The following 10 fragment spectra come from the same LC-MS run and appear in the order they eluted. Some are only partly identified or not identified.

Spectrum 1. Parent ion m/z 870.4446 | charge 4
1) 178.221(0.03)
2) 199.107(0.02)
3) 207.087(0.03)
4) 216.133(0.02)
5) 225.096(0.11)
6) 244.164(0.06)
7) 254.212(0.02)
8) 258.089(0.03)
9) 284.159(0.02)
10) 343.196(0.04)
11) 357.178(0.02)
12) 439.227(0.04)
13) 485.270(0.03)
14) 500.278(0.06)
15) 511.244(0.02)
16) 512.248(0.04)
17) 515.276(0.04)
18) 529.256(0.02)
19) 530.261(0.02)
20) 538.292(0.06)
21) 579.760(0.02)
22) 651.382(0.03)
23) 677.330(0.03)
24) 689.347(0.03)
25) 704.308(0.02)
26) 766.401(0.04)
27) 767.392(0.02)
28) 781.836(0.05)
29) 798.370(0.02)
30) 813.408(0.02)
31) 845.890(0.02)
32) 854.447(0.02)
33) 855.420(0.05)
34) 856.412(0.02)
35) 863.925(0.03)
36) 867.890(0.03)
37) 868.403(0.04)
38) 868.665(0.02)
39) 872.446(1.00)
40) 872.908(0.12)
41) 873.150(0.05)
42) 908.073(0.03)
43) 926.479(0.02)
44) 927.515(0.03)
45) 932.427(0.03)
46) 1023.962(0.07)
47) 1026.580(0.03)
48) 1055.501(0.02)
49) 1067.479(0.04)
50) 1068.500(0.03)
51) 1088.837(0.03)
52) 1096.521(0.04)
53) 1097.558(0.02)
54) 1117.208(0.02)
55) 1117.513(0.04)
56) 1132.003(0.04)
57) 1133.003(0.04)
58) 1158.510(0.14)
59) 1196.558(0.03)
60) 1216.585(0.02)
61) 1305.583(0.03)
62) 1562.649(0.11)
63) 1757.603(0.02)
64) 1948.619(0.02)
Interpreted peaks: no assignments
Peptide call: unidentified
Neutral mass: 3477.749 Da

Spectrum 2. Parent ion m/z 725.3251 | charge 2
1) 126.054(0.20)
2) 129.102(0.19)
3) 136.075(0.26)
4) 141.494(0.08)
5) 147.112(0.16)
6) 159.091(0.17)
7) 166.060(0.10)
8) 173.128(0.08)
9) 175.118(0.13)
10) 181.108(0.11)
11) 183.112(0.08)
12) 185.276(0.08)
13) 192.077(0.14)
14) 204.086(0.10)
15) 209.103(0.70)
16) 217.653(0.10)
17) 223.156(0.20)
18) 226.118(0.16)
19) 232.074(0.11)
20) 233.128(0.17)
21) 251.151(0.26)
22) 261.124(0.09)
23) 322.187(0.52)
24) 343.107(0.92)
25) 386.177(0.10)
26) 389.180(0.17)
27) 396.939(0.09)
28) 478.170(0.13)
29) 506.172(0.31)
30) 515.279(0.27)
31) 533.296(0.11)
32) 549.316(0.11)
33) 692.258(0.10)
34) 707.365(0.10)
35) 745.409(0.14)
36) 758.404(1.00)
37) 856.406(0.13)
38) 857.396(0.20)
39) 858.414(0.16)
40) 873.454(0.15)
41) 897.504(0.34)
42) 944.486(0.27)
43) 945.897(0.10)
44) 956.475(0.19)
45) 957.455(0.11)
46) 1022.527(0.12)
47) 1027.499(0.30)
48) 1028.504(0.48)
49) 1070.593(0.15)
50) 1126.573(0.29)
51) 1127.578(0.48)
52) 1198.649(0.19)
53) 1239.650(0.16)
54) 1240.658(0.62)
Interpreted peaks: y1 at 147.112 | y4 at 533.296 | y6 at 758.404 | y7 at 944.486 | b2 at 232.074 | b3 at 343.107 | b4 at 506.172 | b5 at 692.258 | y1-H2O at 129.102 | y4-H2O at 515.279 | immonium Y at 136.075 | immonium W at 159.091
Peptide call: C(+57.02)AQ(-17.03)YWPQKEEK (0.75)
Neutral mass: 1448.636 Da

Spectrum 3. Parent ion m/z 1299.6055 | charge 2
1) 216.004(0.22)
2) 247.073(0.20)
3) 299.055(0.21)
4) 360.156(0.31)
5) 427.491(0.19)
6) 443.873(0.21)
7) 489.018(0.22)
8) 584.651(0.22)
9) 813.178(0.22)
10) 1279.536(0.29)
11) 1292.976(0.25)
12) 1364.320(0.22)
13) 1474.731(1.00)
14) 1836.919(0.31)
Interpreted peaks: y13 at 1474.731 | b2 at 247.073 | b3 at 360.156
Peptide call: DMLYSAQDQAPSVEVTDEDTVKR with an M+1 precursor (0.60)
Neutral mass: 2597.196 Da (M+1 peak)

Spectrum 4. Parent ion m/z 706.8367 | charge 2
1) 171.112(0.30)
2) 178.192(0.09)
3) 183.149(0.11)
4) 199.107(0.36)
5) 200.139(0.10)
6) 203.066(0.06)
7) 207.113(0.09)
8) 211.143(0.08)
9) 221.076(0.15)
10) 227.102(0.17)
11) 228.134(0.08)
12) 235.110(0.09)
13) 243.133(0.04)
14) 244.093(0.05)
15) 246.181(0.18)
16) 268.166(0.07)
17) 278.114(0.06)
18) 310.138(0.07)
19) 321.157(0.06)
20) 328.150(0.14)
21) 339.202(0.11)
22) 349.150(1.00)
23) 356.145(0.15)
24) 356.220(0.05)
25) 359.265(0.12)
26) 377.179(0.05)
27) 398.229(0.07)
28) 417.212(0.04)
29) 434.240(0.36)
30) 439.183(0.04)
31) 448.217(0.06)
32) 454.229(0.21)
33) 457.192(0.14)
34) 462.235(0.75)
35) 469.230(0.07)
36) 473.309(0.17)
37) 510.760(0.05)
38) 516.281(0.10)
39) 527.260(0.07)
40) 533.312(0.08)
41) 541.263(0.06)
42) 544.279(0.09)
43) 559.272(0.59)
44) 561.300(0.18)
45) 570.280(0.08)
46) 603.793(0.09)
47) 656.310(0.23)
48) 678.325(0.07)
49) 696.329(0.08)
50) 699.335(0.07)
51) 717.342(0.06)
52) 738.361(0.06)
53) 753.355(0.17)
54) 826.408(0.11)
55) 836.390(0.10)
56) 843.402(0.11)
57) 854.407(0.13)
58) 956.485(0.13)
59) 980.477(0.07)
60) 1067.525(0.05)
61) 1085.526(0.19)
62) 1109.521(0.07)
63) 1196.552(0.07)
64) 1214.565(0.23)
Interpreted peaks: y2 at 221.076 | y6 at 559.272 | y7 at 696.329 | y8 at 843.402 | y9 at 956.485 | y10 at 1085.526 | y11 at 1214.565 | y12^2+ at 656.310 | b2 at 199.107 | b3 at 328.150 | b4 at 457.192 | b5 at 570.280 | b6 at 717.342 | b7 at 854.407 | y2-H2O at 203.066 | y6-H2O at 541.263 | y7-H2O at 678.325 | y10-H2O at 1067.525 | y11-H2O at 1196.552 | b3-H2O at 310.138 | b4-H2O at 439.183 | b6-H2O at 699.335 | b7-H2O at 836.390 | a2 at 171.112 | a7 at 826.408 | int. GAD at 244.093 | int. PLG at 268.166 | int. PLGA at 339.202 | int. PEE at 356.145 | int. PLGAD at 454.229 | int. PEEL at 469.230 | int. ELFH at 527.260 | int. PEELFH at 753.355
Peptide call: TPEELFHPLGADS (0.99)
Theoretical neutral mass: 1411.6620 Da | Matched intensity: 50% | Bond coverage: 8 of 12 | Neutral mass: 1411.659 Da | Residues whose order the peaks leave open: P8-A11, D12-S13

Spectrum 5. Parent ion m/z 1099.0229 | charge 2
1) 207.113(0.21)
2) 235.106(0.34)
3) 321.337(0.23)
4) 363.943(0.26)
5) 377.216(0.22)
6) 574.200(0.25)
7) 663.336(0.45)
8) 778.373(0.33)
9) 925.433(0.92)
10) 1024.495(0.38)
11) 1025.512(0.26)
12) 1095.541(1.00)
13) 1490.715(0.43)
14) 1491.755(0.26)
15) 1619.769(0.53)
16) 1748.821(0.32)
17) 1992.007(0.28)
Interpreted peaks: y3 at 377.216 | y6 at 663.336 | y7 at 778.373 | y8 at 925.433 | y9 at 1024.495 | y10 at 1095.541 | y14 at 1490.715 | y15 at 1619.769 | y16 at 1748.821 | b2 at 235.106 | a2 at 207.113
Peptide call: AYLTEEN(-17.03)GQIAVFDATNTTR (0.45); or AYLTEENGQ(-17.03)IAVFDATNTTR (0.30)
The fragments leave the site open.
Neutral mass: 2196.031 Da

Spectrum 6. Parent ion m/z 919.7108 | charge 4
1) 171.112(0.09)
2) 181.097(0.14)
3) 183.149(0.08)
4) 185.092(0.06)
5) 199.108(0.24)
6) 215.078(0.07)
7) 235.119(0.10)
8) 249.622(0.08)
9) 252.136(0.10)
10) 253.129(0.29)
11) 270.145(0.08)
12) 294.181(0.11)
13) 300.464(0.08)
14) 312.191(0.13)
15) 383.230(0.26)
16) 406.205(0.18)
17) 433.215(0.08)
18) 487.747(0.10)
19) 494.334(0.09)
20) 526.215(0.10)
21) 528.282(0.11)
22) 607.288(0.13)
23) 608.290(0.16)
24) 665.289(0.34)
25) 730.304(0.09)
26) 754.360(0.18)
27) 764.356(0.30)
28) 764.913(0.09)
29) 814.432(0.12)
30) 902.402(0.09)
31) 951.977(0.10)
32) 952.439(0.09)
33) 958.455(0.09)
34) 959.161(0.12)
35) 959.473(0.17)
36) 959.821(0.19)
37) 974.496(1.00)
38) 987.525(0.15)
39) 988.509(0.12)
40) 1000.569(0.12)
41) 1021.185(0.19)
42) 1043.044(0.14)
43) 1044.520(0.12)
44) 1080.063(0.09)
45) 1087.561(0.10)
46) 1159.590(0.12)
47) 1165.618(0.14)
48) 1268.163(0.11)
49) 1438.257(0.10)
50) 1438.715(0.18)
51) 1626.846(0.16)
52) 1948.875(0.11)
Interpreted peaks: y4 at 406.205 | y7 at 665.289 | y8 at 764.356 | y10 at 974.496 | y10^2+ at 487.747 | y11 at 1087.561 | y16 at 1626.846 | y19^2+ at 987.525 | y22^2+ at 1165.618 | y27^3+ at 959.161 | b4 at 433.215 | y20-NH3^2+ at 1043.044 | b5-H2O at 528.282 | int. APT-H2O at 252.136 | int. APT at 270.145 | int. PTI-H2O at 294.181 | int. PTI at 312.191 | int. APTI at 383.230 | int. PSPED at 526.215
Peptide call: YAPTIAPSPEDGFEVQPLHPDKAQIPIVGSN(+0.98)GSSR (0.85)
Theoretical neutral mass: 3674.8217 Da | Matched intensity: 48% | Bond coverage: 10 of 34 | Neutral mass: 3674.814 Da | Residues whose order the peaks leave open: Y1-T4, I5-S8, P9-F13, E14-Q16, P17-H19, P20-Q24, P26-I27, G29-N31, G32-R35

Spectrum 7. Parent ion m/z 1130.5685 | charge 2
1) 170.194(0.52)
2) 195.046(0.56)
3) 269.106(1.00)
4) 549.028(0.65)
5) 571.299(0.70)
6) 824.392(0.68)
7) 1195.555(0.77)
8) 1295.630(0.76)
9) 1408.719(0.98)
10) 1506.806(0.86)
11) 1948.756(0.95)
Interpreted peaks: y10 at 1195.555 | y13 at 1506.806 | b2 at 269.106
Peptide call: HMIEEIVLVDDASERDFLK with an M+1 precursor (0.60)
Neutral mass: 2259.122 Da (M+1 peak)

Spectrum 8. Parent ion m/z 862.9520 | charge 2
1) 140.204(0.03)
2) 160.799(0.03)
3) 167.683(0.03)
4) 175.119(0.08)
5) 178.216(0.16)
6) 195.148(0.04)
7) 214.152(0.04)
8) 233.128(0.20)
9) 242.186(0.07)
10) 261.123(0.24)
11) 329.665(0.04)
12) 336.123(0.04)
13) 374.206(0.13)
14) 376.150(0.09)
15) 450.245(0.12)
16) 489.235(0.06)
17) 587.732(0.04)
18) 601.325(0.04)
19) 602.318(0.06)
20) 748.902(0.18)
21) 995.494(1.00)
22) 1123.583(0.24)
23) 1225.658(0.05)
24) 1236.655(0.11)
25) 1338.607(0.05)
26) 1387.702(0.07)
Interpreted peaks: y1 at 175.119 | y3 at 450.245 | y8 at 995.494 | y9 at 1123.583 | y12^2+ at 748.902 | b4 at 489.235 | b5 at 602.318 | int. PY-CO at 233.128 | int. LK at 242.186 | int. PY at 261.123 | int. PYL at 374.206 | int. DPY at 376.150
Peptide call: IDPYLKPYAVDFQR (0.90)
Theoretical neutral mass: 1723.8934 Da | Matched intensity: 76% | Bond coverage: 6 of 13 | Neutral mass: 1723.889 Da | Residues whose order the peaks leave open: I1-D2, P3-Y4, P7-D11, F12-Q13

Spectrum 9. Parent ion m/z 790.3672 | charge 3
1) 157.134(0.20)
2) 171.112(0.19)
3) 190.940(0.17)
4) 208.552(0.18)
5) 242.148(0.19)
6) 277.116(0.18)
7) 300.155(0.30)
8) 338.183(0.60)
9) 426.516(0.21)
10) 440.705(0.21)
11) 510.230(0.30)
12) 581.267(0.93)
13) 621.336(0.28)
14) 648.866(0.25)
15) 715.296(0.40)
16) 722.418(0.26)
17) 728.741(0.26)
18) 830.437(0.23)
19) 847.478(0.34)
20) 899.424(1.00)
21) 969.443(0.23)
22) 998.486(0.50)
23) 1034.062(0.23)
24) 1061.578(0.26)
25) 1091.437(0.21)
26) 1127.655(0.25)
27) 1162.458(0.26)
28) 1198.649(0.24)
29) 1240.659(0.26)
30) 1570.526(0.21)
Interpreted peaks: y8 at 1091.437 | y9 at 1162.458 | y16^2+ at 969.443 | b2 at 171.112 | b3 at 300.155 | b5-H2O at 510.230
Peptide call: IGEMPPHIFAIADNC(+57.02)YFNMK with an M+1 precursor (0.90)
Theoretical neutral mass: 2367.0850 Da | Matched intensity: 16% | Bond coverage: 5 of 19 | Neutral mass: 2368.080 Da (M+1 peak) | Residues whose order the peaks leave open: I1-G2, P5-I11, D13-K20

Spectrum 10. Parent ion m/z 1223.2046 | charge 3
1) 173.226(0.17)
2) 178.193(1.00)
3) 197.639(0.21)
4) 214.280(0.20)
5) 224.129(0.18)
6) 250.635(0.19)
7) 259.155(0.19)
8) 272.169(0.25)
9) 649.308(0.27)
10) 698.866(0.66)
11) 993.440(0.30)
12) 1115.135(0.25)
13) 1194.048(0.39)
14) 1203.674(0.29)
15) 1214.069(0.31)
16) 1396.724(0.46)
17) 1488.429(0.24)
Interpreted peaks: y2 at 272.169 | y13 at 1396.724 | y13^2+ at 698.866
Peptide call: AEDEEC(+57.02)ENDGVGGNLLC(+57.02)SYGTPPDSPGNLLSFPR with an M+1 precursor (0.60)
Neutral mass: 3666.592 Da (M+1 peak)

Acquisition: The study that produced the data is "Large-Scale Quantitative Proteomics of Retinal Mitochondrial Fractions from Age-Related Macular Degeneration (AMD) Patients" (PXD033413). The sample originates from Homo sapiens. Recorded for this sample: material: retinal pigment epithelium, organelle-enriched fraction; clinical group: early AMD (Minnesota Grading System stage 2). The peptides result from digestion with trypsin. MS/MS acquired on Orbitrap Fusion Lumos.